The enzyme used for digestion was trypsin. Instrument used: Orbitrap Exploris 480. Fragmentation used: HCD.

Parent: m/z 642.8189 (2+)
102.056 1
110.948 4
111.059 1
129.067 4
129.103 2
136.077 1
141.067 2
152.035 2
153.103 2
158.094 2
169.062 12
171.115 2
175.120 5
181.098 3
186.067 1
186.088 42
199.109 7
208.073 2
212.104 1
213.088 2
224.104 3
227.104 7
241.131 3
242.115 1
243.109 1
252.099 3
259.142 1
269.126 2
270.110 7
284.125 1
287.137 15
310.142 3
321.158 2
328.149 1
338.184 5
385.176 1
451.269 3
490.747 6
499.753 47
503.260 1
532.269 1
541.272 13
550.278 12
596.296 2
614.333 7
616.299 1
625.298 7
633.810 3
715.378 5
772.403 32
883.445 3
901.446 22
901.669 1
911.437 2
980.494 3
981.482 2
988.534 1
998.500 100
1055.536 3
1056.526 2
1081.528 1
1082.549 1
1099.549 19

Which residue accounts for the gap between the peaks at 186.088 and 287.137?
With a residue mass of 101.048, threonine (T) matches the gap of 101.049.

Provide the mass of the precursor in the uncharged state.
1283.623 Da. Working: subtract the proton mass 1.00728 from the m/z, then multiply by 2.

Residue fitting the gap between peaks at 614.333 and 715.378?
With a residue mass of 101.048, threonine (T) matches the gap of 101.045.

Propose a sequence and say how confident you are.
GQTPEGTYLYR 0.99

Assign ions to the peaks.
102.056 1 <Imm-E>
110.948 4 <unknown>
111.059 1 <unknown>
129.067 4 <unknown>
129.103 2 <unknown>
136.077 1 <Imm-Y>
141.067 2 <unknown>
152.035 2 <unknown>
153.103 2 <unknown>
158.094 2 <a2>
169.062 12 <b2-NH3>
171.115 2 <internal-TP-CO>
175.120 5 <y1>
181.098 3 <internal-TP-H2O>
186.067 1 <unknown>
186.088 42 <b2>
199.109 7 <internal-TP>
208.073 2 <unknown>
212.104 1 <unknown>
213.088 2 <unknown>
224.104 3 <unknown>
227.104 7 <internal-PE>
241.131 3 <unknown>
242.115 1 <unknown>
243.109 1 <unknown>
252.099 3 <unknown>
259.142 1 <a3>
269.126 2 <b3-H2O>
270.110 7 <b3-NH3>
284.125 1 <internal-PEG>
287.137 15 <b3>
310.142 3 <unknown>
321.158 2 <y2-NH3>
328.149 1 <unknown>
338.184 5 <y2>
385.176 1 <internal-TPEG>
451.269 3 <y3>
490.747 6 <y8-H2O^2+>
499.753 47 <y8^2+>
503.260 1 <unknown>
532.269 1 <unknown>
541.272 13 <y9-H2O^2+>
550.278 12 <y9^2+>
596.296 2 <unknown>
614.333 7 <y4>
616.299 1 <unknown>
625.298 7 <unknown>
633.810 3 <p-H2O^2+>
715.378 5 <y5>
772.403 32 <y6>
883.445 3 <unknown>
901.446 22 <y7>
901.669 1 <unknown>
911.437 2 <unknown>
980.494 3 <y8-H2O>
981.482 2 <unknown>
988.534 1 <unknown>
998.500 100 <y8>
1055.536 3 <unknown>
1056.526 2 <unknown>
1081.528 1 <y9-H2O>
1082.549 1 <unknown>
1099.549 19 <y9>

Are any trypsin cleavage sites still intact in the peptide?
Missed cleavages: none.